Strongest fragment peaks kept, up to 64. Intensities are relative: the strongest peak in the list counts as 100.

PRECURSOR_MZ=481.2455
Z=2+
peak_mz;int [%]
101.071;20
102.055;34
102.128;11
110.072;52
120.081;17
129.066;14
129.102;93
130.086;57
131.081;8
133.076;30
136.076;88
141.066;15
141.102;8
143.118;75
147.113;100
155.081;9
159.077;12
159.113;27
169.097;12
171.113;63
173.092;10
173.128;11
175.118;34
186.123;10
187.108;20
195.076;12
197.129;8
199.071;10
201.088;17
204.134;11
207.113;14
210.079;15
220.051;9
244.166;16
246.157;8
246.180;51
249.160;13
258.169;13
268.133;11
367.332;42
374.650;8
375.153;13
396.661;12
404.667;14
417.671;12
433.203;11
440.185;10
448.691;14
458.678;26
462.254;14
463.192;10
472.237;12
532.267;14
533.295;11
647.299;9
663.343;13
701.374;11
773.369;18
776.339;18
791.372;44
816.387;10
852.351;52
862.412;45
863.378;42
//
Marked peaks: 102.055 immonium E; 129.102 y1-H2O; 130.086 y1-NH3; 143.118 a2; 147.113 y1; 171.113 b2; 246.180 y2; 462.254 y4; 472.237 parent-H2O^2+; 533.295 y5; 773.369 y7-H2O; 791.372 y7; 862.412 y8
Best match: VAEEATDVK
Confidence in the match: 99%
Alternatives: -
PTMs: none | Explained intensity: 40% | Bonds covered: 6 of 8 | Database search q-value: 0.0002 | Source protein: Uncharacterized protein si:ch211-266g18.10 isoform X1 (si:ch211-266g18.10, A0A8M9P0E4) | Residues: 441-449 | Order not fixed by the main ion series: T6-D7

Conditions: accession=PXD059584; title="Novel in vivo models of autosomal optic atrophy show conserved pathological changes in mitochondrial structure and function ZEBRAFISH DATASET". Organism of origin: Danio rerio. Sample conditions: material: larval heads. enzyme=trypsin. The data come from Q Exactive. The software merged each recognised isotope cluster into one peak at charge 1.